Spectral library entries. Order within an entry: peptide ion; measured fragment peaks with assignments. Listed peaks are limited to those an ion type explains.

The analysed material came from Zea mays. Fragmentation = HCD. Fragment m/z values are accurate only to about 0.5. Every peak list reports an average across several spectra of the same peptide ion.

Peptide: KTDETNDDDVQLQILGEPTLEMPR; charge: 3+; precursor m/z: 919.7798
175.21 21 y1
403.21 16 y3
558.38 16 b5-NH3 or b10-H2O++
567.40 15 b10++
645.51 14 y5
687.85 19 b12++
751.91 14 b13++
799.48 18 b14-H2O++
808.76 18 b14++
843.53 78 y7
844.55 29 y7 isotope
972.60 27 y8
1029.59 100 y9
1030.61 42 y9 isotope
1034.49 31 b9
1035.43 14 b9 isotope
1133.56 34 b10
1134.67 14 b10 isotope
1142.65 51 y10
1143.63 28 y10 isotope
1255.79 20 y11
1261.55 37 b11
1262.57 16 b11 isotope
1374.72 13 b12
Conf.: 99%

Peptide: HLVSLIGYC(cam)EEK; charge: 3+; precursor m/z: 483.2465
130.14 20 y1-NH3
135.99 51 imm Y
147.09 29 y1
223.18 32 a2
234.20 27 b2-NH3
251.23 64 b2
276.20 17 y2
332.27 25 b6++ or b3-H2O
350.29 20 b3
387.26 18 y3-H2O
419.27 53 b4-H2O
437.30 30 b4
522.42 18 b9++ or a5
532.41 44 b5-H2O
550.43 55 b5
551.43 21 b5 isotope
565.31 43 y4
566.32 17 y4 isotope
785.40 100 y6
786.41 40 y6 isotope
Conf.: 99%

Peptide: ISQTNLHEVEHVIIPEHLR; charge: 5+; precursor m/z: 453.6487
173.19 7 a2
175.16 20 y1
213.27 11 y3++
288.31 13 y2
326.38 22 y5++
425.35 26 y3
536.85 9 y13+++
554.44 14 y4
634.41 11 y5-NH3
646.51 56 y16+++
651.49 100 y5
652.46 32 y5 isotope
764.56 27 y6
765.54 9 y6 isotope
877.62 35 y7
878.62 15 y7 isotope
976.68 8 y8
Conf.: 99%